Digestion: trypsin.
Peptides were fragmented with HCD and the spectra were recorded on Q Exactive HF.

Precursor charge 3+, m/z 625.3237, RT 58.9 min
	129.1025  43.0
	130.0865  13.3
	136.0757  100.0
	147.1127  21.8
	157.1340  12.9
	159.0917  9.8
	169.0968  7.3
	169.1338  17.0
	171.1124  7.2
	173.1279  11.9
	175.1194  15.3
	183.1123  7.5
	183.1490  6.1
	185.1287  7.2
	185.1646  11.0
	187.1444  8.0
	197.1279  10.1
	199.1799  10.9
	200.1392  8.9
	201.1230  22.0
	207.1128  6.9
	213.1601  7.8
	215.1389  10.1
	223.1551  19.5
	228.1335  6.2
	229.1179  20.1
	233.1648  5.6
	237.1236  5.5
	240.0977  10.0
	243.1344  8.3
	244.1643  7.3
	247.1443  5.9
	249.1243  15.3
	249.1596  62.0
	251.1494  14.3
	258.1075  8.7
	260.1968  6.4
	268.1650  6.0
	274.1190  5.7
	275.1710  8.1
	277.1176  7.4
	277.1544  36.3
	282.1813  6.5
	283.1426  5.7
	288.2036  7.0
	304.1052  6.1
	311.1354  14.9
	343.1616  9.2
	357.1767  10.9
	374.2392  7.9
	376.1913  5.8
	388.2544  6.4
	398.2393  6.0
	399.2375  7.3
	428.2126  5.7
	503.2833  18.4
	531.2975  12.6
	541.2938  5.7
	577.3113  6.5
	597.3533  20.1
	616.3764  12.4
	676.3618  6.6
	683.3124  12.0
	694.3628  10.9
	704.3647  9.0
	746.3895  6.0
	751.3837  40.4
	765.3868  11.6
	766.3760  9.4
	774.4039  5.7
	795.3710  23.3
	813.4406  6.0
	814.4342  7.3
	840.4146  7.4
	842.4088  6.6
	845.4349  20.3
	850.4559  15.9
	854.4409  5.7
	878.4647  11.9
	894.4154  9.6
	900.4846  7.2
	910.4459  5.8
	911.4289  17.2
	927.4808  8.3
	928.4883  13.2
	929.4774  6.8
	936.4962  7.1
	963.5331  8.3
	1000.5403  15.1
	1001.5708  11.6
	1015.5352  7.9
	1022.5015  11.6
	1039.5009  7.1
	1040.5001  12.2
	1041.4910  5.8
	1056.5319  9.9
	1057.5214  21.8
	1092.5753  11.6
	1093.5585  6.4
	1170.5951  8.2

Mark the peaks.
175.1194: y1 +R
531.2975: y5
694.3628: y6 +Y
751.3837: y7 +G
376.1913: y7²⁺
850.4559: y8 +V
963.5331: y9 +L
1092.5753: y10 +E
746.3895: y13²⁺ +NWV
197.1279: b2 +PV
268.1650: b3 +A
683.3124: b6 +DNW
911.4289: b8 +VE
169.1338: a2
136.0757: immonium Y
159.0917: immonium W

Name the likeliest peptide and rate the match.
PVADNWVELVGYGGNKR, near certain